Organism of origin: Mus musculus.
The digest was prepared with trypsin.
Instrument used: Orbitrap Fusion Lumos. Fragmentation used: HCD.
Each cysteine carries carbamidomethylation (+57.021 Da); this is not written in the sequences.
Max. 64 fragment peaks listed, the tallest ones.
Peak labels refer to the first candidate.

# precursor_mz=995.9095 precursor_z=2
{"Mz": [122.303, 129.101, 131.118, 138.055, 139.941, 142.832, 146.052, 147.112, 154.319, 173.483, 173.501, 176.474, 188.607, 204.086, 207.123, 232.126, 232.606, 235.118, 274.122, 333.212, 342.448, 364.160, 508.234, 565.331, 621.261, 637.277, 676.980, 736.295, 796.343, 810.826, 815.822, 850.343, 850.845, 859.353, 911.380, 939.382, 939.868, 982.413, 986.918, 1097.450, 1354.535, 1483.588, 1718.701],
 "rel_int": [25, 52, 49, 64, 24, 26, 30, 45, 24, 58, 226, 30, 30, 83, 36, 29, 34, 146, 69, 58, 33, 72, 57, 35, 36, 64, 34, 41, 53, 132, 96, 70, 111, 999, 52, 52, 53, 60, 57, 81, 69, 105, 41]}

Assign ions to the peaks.
147.112 y1 | 333.212 y3 | 796.343 y7 | 911.380 y8 | 982.413 y9 | 1097.450 y10 | 1354.535 y12 | 1483.588 y13 | 810.826 y14 2+ | 859.353 y15 2+ | 274.122 b2 | 508.234 b4 | 637.277 b5 | 129.101 y1-H2O | 850.343 y15-H2O 2+ | 850.845 y15-NH3 2+ | 986.918 precursor-H2O 2+ | 207.123 internal PH-CO | 235.118 internal PH | 364.160 internal PHE | 621.261 internal PHEQE | 736.295 internal PHEQED

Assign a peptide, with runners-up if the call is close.
LCPHEQEDADCSSESVK (prob. 0.99)

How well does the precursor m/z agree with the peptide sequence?
That is an error of 0.0 ppm, since the calculated m/z is 995.9095.